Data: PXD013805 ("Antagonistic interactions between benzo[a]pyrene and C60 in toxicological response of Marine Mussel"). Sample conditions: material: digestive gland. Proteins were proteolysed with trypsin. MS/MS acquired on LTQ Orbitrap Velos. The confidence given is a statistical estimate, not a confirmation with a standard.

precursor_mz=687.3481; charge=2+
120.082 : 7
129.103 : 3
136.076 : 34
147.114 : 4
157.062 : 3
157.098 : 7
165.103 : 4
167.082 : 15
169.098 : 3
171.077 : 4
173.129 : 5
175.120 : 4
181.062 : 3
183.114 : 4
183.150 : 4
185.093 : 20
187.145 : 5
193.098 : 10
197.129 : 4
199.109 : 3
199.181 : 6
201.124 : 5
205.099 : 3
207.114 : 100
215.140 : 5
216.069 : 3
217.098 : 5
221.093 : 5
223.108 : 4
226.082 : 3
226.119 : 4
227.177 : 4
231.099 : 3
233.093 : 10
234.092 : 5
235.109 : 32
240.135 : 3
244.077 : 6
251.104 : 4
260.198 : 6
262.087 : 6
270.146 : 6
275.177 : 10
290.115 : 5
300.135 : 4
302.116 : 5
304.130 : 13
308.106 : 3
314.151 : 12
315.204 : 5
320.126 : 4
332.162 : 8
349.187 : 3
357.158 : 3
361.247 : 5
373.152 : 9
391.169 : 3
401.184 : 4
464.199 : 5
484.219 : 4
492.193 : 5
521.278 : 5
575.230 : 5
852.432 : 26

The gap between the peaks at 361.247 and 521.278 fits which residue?
The step is 160.031; cysteine (C) with carbamidomethylation has residue mass 160.031 and matches it.

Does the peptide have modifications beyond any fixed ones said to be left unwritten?
Yes, it has carbamidomethylation on C9.

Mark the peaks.
120.08 = F immonium, 129.10 = y1-H2O+, 136.08 = Y immonium, 147.11 = y1+, 157.10 = int PS-CO, 167.08 = int PS-H2O, 173.13 = int SI-CO, 183.11 = int SI-H2O, 185.09 = int PS, 187.15 = int TL-CO, 197.13 = int TL-H2O, 201.12 = int SI, 207.11 = a2+, 215.14 = int TL, 217.10 = b2-H2O+, 223.11 = int YS-CO, 233.09 = int YS-H2O, 234.09 = int C[Carbamidomethyl]T-CO, 235.11 = b2+, 244.08 = int C[Carbamidomethyl]T-H2O, 251.10 = int YS, 260.20 = y2+, 262.09 = int C[Carbamidomethyl]T, 304.13 = b3-H2O+, 308.11 = int FC[Carbamidomethyl], 314.15 = int PSF-H2O, 332.16 = int PSF, 361.25 = y3+, 492.19 = int PSFC[Carbamidomethyl], 521.28 = y4+, 852.43 = y7+

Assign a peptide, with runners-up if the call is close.
AYSSIPSFC[Carbamidomethyl]TLK
Confidence: 99%

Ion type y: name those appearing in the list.
y1, y2, y3, y4 and y7.

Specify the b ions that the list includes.
b2.

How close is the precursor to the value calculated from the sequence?
Theoretical m/z = 687.3421, thus error = +8.7 ppm.

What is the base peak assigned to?
The peak at m/z 207.114 is the ion a2+, which here means the first 2 residues (AY), charge 1+, minus CO.